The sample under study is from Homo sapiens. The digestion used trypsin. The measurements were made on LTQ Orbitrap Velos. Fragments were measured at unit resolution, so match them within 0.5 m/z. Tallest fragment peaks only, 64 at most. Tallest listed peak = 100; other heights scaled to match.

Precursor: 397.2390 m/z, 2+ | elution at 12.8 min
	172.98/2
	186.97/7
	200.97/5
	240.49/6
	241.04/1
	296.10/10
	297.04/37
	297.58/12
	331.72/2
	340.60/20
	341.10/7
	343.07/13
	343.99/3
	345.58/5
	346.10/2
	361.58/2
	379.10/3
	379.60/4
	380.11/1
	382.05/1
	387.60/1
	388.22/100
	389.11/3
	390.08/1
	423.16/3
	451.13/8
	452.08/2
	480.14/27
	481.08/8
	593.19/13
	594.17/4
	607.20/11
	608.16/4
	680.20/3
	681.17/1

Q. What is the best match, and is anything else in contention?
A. LSLHRPA (0.98)

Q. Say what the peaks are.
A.
388.22	prec-18^2+
297.04	y5^2+
480.14	y4
340.60	y6^2+
343.07	y3
593.19	y5
607.20	b5
296.10	b3-18
451.13	b4
481.08	y4 isotope
186.97	y2
240.49	y4^2+
200.97	b2
594.17	y5 isotope
608.16	b5 isotope
680.20	y6
423.16	a4
172.98	a2
452.08	b4 isotope
681.17	y6 isotope